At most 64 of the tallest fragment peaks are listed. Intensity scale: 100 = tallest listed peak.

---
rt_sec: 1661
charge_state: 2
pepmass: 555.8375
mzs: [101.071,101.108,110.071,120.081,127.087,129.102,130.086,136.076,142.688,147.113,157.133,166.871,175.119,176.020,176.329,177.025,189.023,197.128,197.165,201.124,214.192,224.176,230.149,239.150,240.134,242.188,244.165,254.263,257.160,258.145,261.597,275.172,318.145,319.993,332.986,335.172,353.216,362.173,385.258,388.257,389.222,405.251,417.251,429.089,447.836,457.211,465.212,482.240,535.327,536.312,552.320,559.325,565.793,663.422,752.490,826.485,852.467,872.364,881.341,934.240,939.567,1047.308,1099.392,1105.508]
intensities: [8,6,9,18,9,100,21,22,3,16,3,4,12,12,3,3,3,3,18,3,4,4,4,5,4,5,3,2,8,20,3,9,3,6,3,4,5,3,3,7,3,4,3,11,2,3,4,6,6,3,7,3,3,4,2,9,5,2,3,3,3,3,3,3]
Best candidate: [Carbamyl]-KIYKFIQK
Confidence in the match: 99%
Modifications: carbamylation on the N-terminus
Molecular formula: C54H87N13O12
Share of listed intensity explained: 57%
Backbone bonds with an ion: 7 of 7
Protein: Leukotriene A-4 hydrolase (LTA4H, P09960)
Protein positions: 188-195
Identified fragments: imm. Q 101.071, imm. K 101.108, imm. F 120.081, y1-H2O 129.102, y1-NH3 130.086, imm. Y 136.076, y1 147.113, y2-H2O 257.160, y2-NH3 258.145, y2 275.172, y3 388.257, internal FIQ 389.222, internal IYK 405.251, y4 535.327, internal IYKF 552.320, b4-NH3 559.325, y5 663.422, y6 826.485, y7 939.567

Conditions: Taxonomy: Homo sapiens. Experimental condition: clinical group: histologically normal; time: adult; material: monocytes; extract: SDS-PAGE gel protein fractionation; method: gel fractionation, LTQ Orbitrap Velos; fraction: 28. For digestion, trypsin was used. Dissociation method: HCD.